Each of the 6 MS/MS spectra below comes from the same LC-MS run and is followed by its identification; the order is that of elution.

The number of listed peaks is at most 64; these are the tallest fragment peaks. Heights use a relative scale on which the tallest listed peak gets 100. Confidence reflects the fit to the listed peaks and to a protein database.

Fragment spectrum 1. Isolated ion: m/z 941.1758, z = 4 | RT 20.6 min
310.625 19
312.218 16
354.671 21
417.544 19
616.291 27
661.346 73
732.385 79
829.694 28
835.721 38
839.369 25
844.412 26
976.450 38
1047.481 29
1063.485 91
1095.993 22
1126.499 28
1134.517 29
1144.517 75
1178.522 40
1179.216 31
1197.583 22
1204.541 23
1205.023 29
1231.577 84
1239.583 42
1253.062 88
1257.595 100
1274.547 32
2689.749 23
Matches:
1. EVANQETKEDLPAEN(deam)GETKTEESPASDEAGEKEAK, 90%
Chemical formula: C153H245N41O69; Protein: Non-histone chromosomal protein HMG-14 (HMGN1, P05114); Protein's organism: Homo sapiens; Measured neutral mass: 3760.674 Da; Residues whose order the peaks leave open: E1-V2, A3-D10, A13-K19, T20-S23, D27-E28, G30-K35
Explained peaks:
ion	m/z
y12^2	616.29
y6	661.35
y7	732.39
y24^3	835.72
y16^2	839.37
y8-NH3	844.41
y9	976.45
y10	1063.49
y21-NH3^2	1095.99
b10-H2O	1126.50
y11	1134.52
b10	1144.52
y33^3	1178.52
y23^2	1204.54
y12	1231.58
b11-H2O	1239.58
y24^2	1253.06
b11	1257.60

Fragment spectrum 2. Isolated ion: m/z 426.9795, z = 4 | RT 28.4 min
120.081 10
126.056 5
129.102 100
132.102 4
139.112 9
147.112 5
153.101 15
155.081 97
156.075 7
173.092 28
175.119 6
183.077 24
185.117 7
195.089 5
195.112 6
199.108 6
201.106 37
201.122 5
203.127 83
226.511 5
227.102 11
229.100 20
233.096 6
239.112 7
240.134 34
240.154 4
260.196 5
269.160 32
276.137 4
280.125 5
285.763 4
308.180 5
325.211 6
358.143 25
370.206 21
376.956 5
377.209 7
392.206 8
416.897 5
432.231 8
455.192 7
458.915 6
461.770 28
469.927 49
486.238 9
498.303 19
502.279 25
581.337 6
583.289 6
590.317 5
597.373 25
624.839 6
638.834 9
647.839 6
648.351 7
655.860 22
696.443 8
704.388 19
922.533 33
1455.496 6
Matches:
1. EAPPMEKPEVVKTHL, 99%
Chemical formula: C76H125N19O23S; Protein: Small ribosomal subunit protein uS19 (RPS15, P62841); Protein's organism: Homo sapiens; Measured neutral mass: 1703.889 Da; Residues whose order the peaks leave open: E1-A2, M5-K7, P8-E9
Explained peaks:
ion	m/z
y1	132.10
a2	173.09
b2-H2O	183.08
y2	269.16
b3-H2O	280.13
y8^3	308.18
internal PME	358.14
y3	370.21
internal PPME	455.19
y8^2	461.77
y12^3	469.93
internal PMEK	486.24
y4	498.30
y13^3	502.28
y10-H2O^2	581.34
internal PPMEK	583.29
y5	597.37
y11^2	655.86
y6	696.44
y12^2	704.39
y8	922.53

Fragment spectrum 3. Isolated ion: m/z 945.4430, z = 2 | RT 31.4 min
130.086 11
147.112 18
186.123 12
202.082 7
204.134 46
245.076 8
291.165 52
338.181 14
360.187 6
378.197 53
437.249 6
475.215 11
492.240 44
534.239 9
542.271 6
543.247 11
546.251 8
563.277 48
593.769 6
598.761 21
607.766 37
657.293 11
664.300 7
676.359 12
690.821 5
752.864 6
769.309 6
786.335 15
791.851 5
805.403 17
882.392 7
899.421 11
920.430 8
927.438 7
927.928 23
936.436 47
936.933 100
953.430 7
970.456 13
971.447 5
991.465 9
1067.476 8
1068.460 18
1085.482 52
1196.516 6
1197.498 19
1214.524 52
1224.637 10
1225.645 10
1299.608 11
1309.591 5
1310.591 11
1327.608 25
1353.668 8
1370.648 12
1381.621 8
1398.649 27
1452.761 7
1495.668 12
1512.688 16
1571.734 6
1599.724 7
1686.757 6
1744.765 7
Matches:
1. QQERDELADEIANSSGK, 99%
Chemical formula: C75H124N24O33; Protein: Myosin-9 (MYH9, P35579); Protein's organism: Homo sapiens; Measured neutral mass: 1888.871 Da; Residues whose order the peaks leave open: Q1-E3
Explained peaks:
ion	m/z
y1-NH3	130.09
y1	147.11
y2-H2O	186.12
internal NS	202.08
y2	204.13
internal DE	245.08
y3	291.17
y4-H2O	360.19
y4	378.20
y5-NH3	475.22
y5	492.24
b9-H2O^2	534.24
b4	542.27
b9^2	543.25
y6-NH3	546.25
y6	563.28
b10-H2O^2	598.76
b10^2	607.77
b5	657.29
y7	676.36
b12-H2O^2	690.82
y14^2	752.86
b6-NH3	769.31
b6	786.34
b14-NH3^2	791.85
y8	805.40
b7-NH3	882.39
b7	899.42
y9	920.43
parent-H2O^2	936.44
parent-NH3^2	936.93
b8-NH3	953.43
b8	970.46
y10	991.47
b9-H2O	1067.48
b9-NH3	1068.46
b9	1085.48
b10-H2O	1196.52
b10-NH3	1197.50
b10	1214.52
a11	1299.61
b11-H2O	1309.59
b11-NH3	1310.59
b11	1327.61
a12	1370.65
b12-NH3	1381.62
b12	1398.65
b13-NH3	1495.67
b13	1512.69
a14	1571.73
b14	1599.72
b15	1686.76

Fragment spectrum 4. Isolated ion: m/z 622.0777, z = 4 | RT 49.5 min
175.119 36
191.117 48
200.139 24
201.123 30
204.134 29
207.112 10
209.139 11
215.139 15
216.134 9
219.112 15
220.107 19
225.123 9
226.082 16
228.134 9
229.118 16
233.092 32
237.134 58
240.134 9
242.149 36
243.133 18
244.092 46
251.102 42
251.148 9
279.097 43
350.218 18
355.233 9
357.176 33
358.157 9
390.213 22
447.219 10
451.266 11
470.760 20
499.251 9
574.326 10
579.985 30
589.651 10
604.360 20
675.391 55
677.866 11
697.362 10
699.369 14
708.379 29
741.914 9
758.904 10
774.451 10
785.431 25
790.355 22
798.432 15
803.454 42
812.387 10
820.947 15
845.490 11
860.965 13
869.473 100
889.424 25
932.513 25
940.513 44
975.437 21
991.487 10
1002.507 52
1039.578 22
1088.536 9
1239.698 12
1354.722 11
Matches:
1. YDLENLPASKDSIVHQAGMLKR, 99%
Chemical formula: C108H177N31O34S; Protein: Actin-related protein 2/3 complex subunit 2 (ARPC2, O15144); Protein's organism: Homo sapiens; Measured neutral mass: 2484.282 Da; Residues whose order the peaks leave open: Y1-D2, L3-L6, S12-I13, G18-K21
Explained peaks:
ion	m/z
y1	175.12
y3-NH3^2	200.14
internal SI	201.12
internal VH-CO	209.14
internal LE-CO	215.14
internal SK	216.13
internal LE-H2O	225.12
internal EN-H2O	226.08
internal NL	228.13
internal DL	229.12
internal VH	237.13
internal LE	243.13
internal EN	244.09
a2	251.10
b2	279.10
internal IVH	350.22
internal LEN	357.18
internal DLE	358.16
y8^2	470.76
internal PASKD	499.25
y16^3	579.99
y5	604.36
y6	675.39
y12^2	677.87
y13^2	741.91
y14^2	785.43
y7	803.45
y15^2	820.95
y16-NH3^2	860.97
y16^2	869.47
y8	940.51
y9	1039.58
y11	1239.70
y12	1354.72

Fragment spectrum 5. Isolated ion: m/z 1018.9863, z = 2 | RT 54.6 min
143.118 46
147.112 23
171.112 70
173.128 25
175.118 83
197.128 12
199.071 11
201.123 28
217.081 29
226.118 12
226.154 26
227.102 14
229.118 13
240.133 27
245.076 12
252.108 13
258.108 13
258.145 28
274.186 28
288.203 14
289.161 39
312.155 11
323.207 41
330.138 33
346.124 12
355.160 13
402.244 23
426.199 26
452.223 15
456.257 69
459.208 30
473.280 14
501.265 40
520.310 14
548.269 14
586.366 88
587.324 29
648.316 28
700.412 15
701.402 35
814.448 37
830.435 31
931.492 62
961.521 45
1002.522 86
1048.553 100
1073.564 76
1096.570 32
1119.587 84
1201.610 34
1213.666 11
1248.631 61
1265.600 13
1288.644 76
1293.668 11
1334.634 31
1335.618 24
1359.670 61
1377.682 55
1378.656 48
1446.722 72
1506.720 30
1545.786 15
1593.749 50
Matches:
1. LSGGQSEEEASFNLNAINR picked at isotope +1, 90%
Chemical formula: C84H134N26O33; Protein: Fructose-bisphosphate aldolase C (ALDOC, P09972); Protein's organism: Homo sapiens; Measured neutral mass: 2035.958 Da (M+1 peak); Residues whose order the peaks leave open: L1-S2, G4-Q5
Explained peaks:
ion	m/z
a2	173.13
y1	175.12
internal SE-H2O	199.07
b2	201.12
internal SE	217.08
b3-H2O	240.13
b3	258.15
y2	289.16
internal SGGQ	330.14
internal SEE	346.12
y3	402.24
b5-NH3	426.20
y4-NH3	456.26
y4	473.28
y5	587.32
y6	700.41
y7	814.45
y8	961.52
y9	1048.55
y10	1119.59
y11	1248.63
y12-H2O	1359.67
y12	1377.68
y13	1506.72
y14	1593.75

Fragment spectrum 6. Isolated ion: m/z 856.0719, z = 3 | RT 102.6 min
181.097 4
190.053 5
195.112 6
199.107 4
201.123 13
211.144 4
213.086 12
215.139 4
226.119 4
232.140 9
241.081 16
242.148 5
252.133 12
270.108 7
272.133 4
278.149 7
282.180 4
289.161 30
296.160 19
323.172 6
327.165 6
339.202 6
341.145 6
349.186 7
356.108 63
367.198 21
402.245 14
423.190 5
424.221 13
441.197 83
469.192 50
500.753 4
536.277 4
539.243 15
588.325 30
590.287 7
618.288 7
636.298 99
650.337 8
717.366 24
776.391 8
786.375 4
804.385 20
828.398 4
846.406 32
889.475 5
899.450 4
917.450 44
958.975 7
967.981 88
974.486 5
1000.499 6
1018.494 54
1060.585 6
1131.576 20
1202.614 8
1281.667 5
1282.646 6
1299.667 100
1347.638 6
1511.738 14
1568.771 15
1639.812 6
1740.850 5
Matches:
1. (pyro)-QEDLYPPTAGPDPALTAEEWLGGR, 99%
Chemical formula: C115H168N28O39; Protein: Coronin-1A (CORO1A, P31146); Protein's organism: Homo sapiens; Measured neutral mass: 2565.194 Da; Residues whose order the peaks leave open: Q1-E2, P11-D12, G23-R24
Explained peaks:
ion	m/z
internal PT-H2O	181.10
internal PP	195.11
internal PT	199.11
a2	213.09
internal LT	215.14
internal AGP	226.12
y2	232.14
b2	241.08
internal GPD	270.11
y3-NH3	272.13
internal PPT-H2O	278.15
internal PAL	282.18
y3	289.16
internal PPT	296.16
internal PTAG	327.17
internal AGPD	341.15
b3	356.11
internal PPTA	367.20
y4	402.25
internal PPTAG	424.22
a4	441.20
b4	469.19
internal PTAGPD	539.24
y5	588.33
y12^2	650.34
y6	717.37
y7-H2O	828.40
y7	846.41
y8	917.45
y19-H2O^2	958.98
y19^2	967.98
y9	1018.49
y10	1131.58
y11	1202.61
y12-H2O	1281.67
y12-NH3	1282.65
y12	1299.67
y14	1511.74
y15	1568.77
y16	1639.81
y17	1740.85

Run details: Species of origin: Homo sapiens. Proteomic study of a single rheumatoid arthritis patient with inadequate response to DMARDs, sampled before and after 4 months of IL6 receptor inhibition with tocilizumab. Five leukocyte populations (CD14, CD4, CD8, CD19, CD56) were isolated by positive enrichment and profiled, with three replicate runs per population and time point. Experimental condition: clinical group: rheumatoid arthritis; material: CD4+ T cells; treatment: tocilizumab; time: 4 months; method: LC-MS/MS Q Exactive. Acquired with HCD fragmentation.